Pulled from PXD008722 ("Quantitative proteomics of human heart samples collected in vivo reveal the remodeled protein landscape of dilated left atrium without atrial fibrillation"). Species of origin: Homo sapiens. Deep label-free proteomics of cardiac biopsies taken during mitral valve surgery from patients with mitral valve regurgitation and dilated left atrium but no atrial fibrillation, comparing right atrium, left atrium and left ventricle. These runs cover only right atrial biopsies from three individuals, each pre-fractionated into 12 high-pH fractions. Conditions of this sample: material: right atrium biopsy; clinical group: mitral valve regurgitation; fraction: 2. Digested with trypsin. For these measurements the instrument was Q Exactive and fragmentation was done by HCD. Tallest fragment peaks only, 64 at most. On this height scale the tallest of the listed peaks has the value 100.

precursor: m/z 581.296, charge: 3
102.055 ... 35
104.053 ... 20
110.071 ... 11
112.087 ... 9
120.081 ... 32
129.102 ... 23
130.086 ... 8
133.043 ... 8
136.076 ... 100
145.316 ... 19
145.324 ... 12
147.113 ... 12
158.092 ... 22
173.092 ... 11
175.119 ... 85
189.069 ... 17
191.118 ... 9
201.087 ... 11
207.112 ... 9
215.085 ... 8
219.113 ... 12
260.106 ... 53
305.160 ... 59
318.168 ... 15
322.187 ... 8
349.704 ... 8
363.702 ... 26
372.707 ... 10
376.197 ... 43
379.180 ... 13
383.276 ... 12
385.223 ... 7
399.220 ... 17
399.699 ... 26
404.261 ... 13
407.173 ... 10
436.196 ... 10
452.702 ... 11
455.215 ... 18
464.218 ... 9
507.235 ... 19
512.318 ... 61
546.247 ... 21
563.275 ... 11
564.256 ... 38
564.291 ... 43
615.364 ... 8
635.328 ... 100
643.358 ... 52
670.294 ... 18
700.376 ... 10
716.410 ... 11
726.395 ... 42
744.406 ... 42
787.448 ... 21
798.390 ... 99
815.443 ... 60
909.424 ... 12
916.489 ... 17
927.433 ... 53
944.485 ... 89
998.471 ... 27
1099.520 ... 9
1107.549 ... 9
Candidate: RLIEMTAEYAC(cam)TRK (confident, 99%)
Modifications: carbamidomethylation on C11
Chemical formula: C73H124N22O23S2
Calculated mass: 1740.8651 Da
Explained intensity: 67%
Cleavages seen: 10 of 13
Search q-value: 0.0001
Protein: Complex I assembly factor ACAD9, mitochondrial (ACAD9, Q9H845)
Protein's organism: Homo sapiens
What each peak is: 102.055: Imm-E; 104.053: Imm-M; 112.087: Imm-R-NH3; 129.102: y1-H2O; 130.086: y1-NH3; 133.043: Imm-C(cam); 136.076: Imm-Y; 147.113: y1; 173.092: internal-TA; 201.087: internal-AE; 318.168: y5^2; 322.187: b5^2; 363.702: b6-H2O^2; 372.707: b6^2; 383.276: b3; 399.220: b7-H2O^2; 399.699: y6^2; 404.261: y3; 455.215: y7-H2O^2; 464.218: y7^2; 512.318: b4; 564.291: y4; 615.364: a5; 635.328: y5; 643.358: b5; 716.410: a6; 726.395: b6-H2O; 744.406: b6; 787.448: a7; 798.390: y6; 815.443: b7; 909.424: y7-H2O; 916.489: a8; 927.433: y7; 944.485: b8; 998.471: y8; 1099.520: y9; 1107.549: b9